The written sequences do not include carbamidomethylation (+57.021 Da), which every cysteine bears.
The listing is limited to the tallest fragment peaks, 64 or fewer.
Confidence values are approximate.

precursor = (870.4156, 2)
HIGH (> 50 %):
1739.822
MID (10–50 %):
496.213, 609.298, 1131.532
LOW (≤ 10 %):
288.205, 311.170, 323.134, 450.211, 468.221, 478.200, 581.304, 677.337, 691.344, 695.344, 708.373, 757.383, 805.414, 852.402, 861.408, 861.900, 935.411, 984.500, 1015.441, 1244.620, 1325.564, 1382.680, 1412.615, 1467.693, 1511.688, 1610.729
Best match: (ac)-AGTSHIPVEEMEELR, probable, 90%
Mods: acetylation on the N-terminus
Formula: C73H118N20O27S
Explained intensity: 89%
Bonds covered: 6 of 14
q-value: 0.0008
Observed mass: 1738.817 Da
Stretches of unproven order: A1-S4, P7-V8, M11-E13, L14-R15
Peak annotations:
y2	288.205
a5	468.221
b5-H2O	478.200
b5	496.213
a6	581.304
b6	609.298
y5	677.337
y11²⁺	691.344
b8	805.414
prec-H2O²⁺	861.408
prec-NH3²⁺	861.900
y7	935.411
y9	1131.532
y10	1244.620
prec	1739.822

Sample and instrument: Proteins were digested with trypsin. For these measurements the instrument was timsTOF Pro.